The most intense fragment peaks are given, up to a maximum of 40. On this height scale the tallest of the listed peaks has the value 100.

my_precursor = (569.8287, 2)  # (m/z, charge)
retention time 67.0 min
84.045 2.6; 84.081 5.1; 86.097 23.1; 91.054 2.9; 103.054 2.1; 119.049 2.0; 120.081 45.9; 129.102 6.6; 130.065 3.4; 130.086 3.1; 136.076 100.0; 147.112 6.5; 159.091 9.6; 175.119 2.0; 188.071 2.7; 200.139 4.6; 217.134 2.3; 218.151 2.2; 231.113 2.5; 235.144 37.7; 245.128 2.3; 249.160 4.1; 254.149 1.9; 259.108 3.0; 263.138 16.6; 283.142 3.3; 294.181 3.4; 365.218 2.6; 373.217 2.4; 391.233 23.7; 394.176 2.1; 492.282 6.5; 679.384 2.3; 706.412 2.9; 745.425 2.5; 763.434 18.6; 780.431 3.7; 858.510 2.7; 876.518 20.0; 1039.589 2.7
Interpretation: VYLGTITPFK
Reliability: confident
PTMs: none; Theoretical neutral mass: 1137.6434 Da; Precursor mass error: -0.5 ppm; Cleavages seen: 8 of 9; Protein: Lipolytic enzyme, G-D-S-L family (PBR_2388, D8DUB2); Neutral mass: 1137.643 Da
Fragment ions: 136.076 is imm(Y), 120.081 is imm(F), 235.144 is a2, 391.233 is y3, 86.097 is imm(L/I), 876.518 is y8, 763.434 is y7, 263.138 is b2, 129.102 is y1-H2O, 147.112 is y1, 492.282 is y4, 84.081 is imm(K-NH3), 294.181 is y2, 130.086 is y1-NH3, 706.412 is y6, 858.510 is y8-H2O, 1039.589 is y9, 745.425 is y7-H2O, 373.217 is y7-H2O^2, 245.128 is b2-H2O

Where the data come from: Taxonomy: Segatella baroniae B14. Experimental condition: strain: B14; material: cells; medium: M2-B. The proteins were cleaved with trypsin. These are HCD spectra acquired on Q Exactive HF.